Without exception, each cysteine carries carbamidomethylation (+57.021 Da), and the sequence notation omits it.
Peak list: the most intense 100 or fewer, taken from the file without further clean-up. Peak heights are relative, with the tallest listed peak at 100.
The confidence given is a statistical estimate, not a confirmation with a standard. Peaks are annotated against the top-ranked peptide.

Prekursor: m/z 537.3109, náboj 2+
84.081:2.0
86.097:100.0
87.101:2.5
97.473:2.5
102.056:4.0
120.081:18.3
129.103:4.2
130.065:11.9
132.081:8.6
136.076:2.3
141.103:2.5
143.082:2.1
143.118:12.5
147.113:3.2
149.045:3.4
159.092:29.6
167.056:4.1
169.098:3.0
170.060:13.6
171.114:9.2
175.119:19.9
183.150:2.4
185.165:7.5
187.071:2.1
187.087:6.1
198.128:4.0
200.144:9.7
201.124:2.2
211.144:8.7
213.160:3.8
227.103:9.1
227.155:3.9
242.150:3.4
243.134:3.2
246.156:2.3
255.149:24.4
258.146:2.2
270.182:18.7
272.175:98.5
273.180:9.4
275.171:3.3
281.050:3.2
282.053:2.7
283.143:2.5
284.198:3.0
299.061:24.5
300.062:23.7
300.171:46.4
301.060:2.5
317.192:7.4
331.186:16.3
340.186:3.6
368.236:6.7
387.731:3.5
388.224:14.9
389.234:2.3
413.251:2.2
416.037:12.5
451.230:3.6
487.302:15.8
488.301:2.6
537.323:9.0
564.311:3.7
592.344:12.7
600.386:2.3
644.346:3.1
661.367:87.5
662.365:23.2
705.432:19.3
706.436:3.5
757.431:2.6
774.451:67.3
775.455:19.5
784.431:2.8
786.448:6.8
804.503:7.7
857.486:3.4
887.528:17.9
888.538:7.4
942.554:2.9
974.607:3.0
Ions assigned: y(1) +R 175.119; y(3) +FE 451.230; y(4) +L 564.311; y(5) +P 661.367; y(5)²⁺ 331.186; y(6) +L 774.451; y(6)²⁺ 387.731; y(7) +I 887.528; b(2) +WI 300.171; b(3) +L 413.251; y(5)-NH3 644.346; y(6)-NH3 757.431; a(2) 272.175; internal LP-CO 183.150; internal LP 211.144; imm(L/I) 86.097; imm(E) 102.056; imm(F) 120.081; imm(W) 159.092; imm(L/I) isotope 87.101; a(2) isotope 273.180; y(5) isotope 662.365; y(6) isotope 775.455; y(7) isotope 888.538
Possible sequences:
1. WILPLFER - 99%
Modifications: none | Elemental formula: C54H80N12O11 | Precursor mass error: +0.3 ppm | Share of listed intensity explained: 60% | Bond coverage: 6 of 7 | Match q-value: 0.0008 | Precursor neutral mass: 1072.607 Da | Order taken from the database: F6-E7

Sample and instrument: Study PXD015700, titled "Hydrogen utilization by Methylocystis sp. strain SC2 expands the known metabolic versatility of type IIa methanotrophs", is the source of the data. Biological source: Methylocystis hydrogenophila. Recorded for this sample: strain: SC2; material: cells. Proteins were proteolysed with trypsin. For these measurements the instrument was Q Exactive.